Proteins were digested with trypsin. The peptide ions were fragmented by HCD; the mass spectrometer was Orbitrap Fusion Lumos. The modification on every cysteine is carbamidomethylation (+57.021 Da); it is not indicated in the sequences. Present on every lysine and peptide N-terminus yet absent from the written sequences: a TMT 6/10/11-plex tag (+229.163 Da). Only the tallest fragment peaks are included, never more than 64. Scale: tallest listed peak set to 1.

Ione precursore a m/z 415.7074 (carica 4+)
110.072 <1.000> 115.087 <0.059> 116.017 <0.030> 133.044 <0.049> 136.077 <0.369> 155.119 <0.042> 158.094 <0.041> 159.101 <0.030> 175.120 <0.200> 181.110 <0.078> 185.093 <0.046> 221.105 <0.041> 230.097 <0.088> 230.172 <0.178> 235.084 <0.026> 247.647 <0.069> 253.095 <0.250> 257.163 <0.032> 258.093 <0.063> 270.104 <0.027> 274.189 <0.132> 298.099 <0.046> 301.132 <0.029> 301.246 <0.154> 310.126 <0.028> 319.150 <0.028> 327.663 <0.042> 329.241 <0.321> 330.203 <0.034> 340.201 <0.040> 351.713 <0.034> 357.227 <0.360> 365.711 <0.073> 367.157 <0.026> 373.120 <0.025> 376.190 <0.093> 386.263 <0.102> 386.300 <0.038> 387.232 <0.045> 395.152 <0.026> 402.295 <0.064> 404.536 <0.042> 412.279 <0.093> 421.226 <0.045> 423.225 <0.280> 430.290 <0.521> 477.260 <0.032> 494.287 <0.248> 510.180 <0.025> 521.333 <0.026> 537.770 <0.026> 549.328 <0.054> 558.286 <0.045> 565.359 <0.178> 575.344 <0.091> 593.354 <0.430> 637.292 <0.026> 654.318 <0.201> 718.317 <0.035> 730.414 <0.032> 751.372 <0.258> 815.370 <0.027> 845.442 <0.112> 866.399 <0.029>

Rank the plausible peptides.
VTYHDPCHM[Oxidation]VR
Probability correct: 99%

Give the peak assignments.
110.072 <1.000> [Imm-H] 115.087 <0.059> [unassigned] 116.017 <0.030> [unassigned] 133.044 <0.049> [Imm-C(cam)] 136.077 <0.369> [Imm-Y] 155.119 <0.042> [unassigned] 158.094 <0.041> [y1-NH3] 159.101 <0.030> [unassigned] 175.120 <0.200> [y1] 181.110 <0.078> [unassigned] 185.093 <0.046> [unassigned] 221.105 <0.041> [unassigned] 230.097 <0.088> [int. PC-CO] 230.172 <0.178> [whole tag] 235.084 <0.026> [unassigned] 247.647 <0.069> [unassigned] 253.095 <0.250> [int. HD] 257.163 <0.032> [y2-NH3] 258.093 <0.063> [int. PC] 270.104 <0.027> [int. CH-CO] 274.189 <0.132> [y2] 298.099 <0.046> [int. CH] 301.132 <0.029> [int. YH] 301.246 <0.154> [a1] 310.126 <0.028> [unassigned] 319.150 <0.028> [unassigned] 327.663 <0.042> [unassigned] 329.241 <0.321> [b1] 330.203 <0.034> [unassigned] 340.201 <0.040> [unassigned] 351.713 <0.034> [unassigned] 357.227 <0.360> [y3-CH4SO] 365.711 <0.073> [b4^2] 367.157 <0.026> [unassigned] 373.120 <0.025> [int. DPC] 376.190 <0.093> [unassigned] 386.263 <0.102> [unassigned] 386.300 <0.038> [unassigned] 387.232 <0.045> [unassigned] 395.152 <0.026> [int. PCH] 402.295 <0.064> [a2] 404.536 <0.042> [unassigned] 412.279 <0.093> [b2-H2O] 421.226 <0.045> [y3] 423.225 <0.280> [b5^2] 430.290 <0.521> [b2] 477.260 <0.032> [unassigned] 494.287 <0.248> [y4-CH4SO] 510.180 <0.025> [int. HDPC] 521.333 <0.026> [unassigned] 537.770 <0.026> [unassigned] 549.328 <0.054> [unassigned] 558.286 <0.045> [y4] 565.359 <0.178> [a3] 575.344 <0.091> [b3-H2O] 593.354 <0.430> [b3] 637.292 <0.026> [unassigned] 654.318 <0.201> [y5-CH4SO] 718.317 <0.035> [y5] 730.414 <0.032> [b4] 751.372 <0.258> [y6-CH4SO] 815.370 <0.027> [y6] 845.442 <0.112> [b5] 866.399 <0.029> [y7-CH4SO]

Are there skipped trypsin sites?
It has none.

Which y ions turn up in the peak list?
y1, y2, y3, y4, y5 and y6.

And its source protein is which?
Glycolate oxidase iron-sulfur subunit (Dhaf_4384, B8FVI7), residues 304 to 314 (shared; other genes: 1).